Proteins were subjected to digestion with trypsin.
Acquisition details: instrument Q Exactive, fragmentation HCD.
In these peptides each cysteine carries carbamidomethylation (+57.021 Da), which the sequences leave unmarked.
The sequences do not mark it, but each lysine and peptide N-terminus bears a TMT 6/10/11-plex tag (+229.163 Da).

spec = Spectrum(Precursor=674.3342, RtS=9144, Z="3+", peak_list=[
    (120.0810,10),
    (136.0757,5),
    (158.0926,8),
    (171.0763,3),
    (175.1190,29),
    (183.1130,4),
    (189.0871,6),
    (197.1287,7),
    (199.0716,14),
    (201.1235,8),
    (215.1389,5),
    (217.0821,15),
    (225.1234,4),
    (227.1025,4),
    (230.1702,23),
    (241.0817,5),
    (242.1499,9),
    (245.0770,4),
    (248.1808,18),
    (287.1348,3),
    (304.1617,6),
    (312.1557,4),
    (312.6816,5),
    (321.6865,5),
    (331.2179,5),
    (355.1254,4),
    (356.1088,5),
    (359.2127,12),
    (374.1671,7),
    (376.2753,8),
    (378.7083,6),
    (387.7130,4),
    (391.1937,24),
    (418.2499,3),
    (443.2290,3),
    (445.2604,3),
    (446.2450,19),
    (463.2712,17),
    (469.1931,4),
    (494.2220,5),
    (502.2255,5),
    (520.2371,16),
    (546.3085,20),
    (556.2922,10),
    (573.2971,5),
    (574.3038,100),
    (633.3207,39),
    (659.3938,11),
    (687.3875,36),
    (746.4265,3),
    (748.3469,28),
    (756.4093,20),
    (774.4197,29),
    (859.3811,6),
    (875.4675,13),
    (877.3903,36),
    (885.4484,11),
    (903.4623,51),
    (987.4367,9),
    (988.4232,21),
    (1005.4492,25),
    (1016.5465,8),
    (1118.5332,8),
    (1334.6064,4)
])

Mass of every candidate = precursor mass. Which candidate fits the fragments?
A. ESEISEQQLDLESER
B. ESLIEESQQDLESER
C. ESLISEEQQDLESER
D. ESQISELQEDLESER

D.

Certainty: almost certain
Annotated peaks: 175.12 [y1]; 304.16 [y2]; 391.19 [y3]; 520.24 [y4]; 633.32 [y5]; 748.35 [y6]; 877.39 [y7]; 1005.45 [y8]; 1118.53 [y9]; 1334.61 [y11]; 359.21 [b1]; 446.25 [b2]; 574.30 [b3]; 687.39 [b4]; 774.42 [b5]; 903.46 [b6]; 1016.55 [b7]; 158.09 [y1-NH3]; 287.13 [y2-NH3]; 374.17 [y3-NH3]; 502.23 [y4-H2O]; 859.38 [y7-H2O]; 987.44 [y8-H2O]; 988.42 [y8-NH3]; 494.22 [y8-H2O 2+]; 556.29 [b3-H2O]; 756.41 [b5-H2O]; 885.45 [b6-H2O]; 331.22 [a1]; 418.25 [a2]; 546.31 [a3]; 659.39 [a4]; 746.43 [a5]; 875.47 [a6]; 183.11 [internal IS-H2O]; 189.09 [internal SE-CO]; 199.07 [internal SE-H2O]; 201.12 [internal IS]; 217.08 [internal SE]; 242.15 [internal QI]; 245.08 [internal ED]; 230.17 [intact tag]